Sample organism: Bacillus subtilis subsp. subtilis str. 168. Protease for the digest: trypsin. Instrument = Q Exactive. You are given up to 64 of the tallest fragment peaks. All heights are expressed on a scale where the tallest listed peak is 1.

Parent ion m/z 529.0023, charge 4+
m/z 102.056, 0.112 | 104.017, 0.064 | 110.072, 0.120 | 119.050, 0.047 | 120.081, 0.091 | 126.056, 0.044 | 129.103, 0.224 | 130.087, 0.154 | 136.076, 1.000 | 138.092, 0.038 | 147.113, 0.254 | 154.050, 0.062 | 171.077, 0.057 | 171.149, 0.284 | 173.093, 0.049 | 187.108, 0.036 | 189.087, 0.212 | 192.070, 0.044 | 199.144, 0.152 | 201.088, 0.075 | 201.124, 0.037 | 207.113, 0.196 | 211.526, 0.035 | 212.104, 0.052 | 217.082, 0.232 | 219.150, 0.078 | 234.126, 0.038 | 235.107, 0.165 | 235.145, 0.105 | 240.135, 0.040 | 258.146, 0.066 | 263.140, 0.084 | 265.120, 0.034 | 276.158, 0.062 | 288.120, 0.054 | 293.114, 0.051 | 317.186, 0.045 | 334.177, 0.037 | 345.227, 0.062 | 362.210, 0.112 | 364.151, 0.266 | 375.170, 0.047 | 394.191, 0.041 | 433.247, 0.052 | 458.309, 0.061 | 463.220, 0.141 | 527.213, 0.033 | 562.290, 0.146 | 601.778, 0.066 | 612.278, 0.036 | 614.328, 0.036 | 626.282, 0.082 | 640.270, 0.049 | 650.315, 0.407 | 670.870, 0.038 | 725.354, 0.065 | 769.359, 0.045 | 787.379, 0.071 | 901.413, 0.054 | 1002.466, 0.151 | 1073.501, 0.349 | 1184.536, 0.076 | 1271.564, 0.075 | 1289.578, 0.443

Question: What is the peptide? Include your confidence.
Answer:
  VVYAEYVSEATNHPNYEK (0.99)

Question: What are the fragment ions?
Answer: 147.113 = y1 +K | 276.158 = y2 +E | 650.315 = y5 +PNY | 787.379 = y6 +H | 394.191 = y6^2 | 901.413 = y7 +N | 1002.466 = y8 +T | 1073.501 = y9 +A | 601.778 = y10^2 +E | 1289.578 = y11 +S | 199.144 = b2 +VV | 362.210 = b3 +Y | 433.247 = b4 +A | 562.290 = b5 +E | 725.354 = b6 +Y | 129.103 = y1-18 | 130.087 = y1-17 | 258.146 = y2-18 | 769.359 = y6-18 | 1184.536 = y10-18 | 1271.564 = y11-18 | 171.149 = a2 | 173.093 = int(AT) | 187.108 = int(VS) | 189.087 = int(SE-28) | 201.088 = int(AE) | 207.113 = int(YA-28) | 212.104 = int(PN) | 217.082 = int(SE) | 235.107 = int(YA) | 235.145 = int(VY-28) | 263.140 = int(VY) | 265.120 = int(EY-28) | 288.120 = int(SEA) | 293.114 = int(EY) | 334.177 = int(VYA) | 364.151 = int(YAE) | 375.170 = int(PNY) | 463.220 = int(VYAE) | 527.213 = int(YAEY) | 102.056 = imm E | 110.072 = imm H | 136.076 = imm Y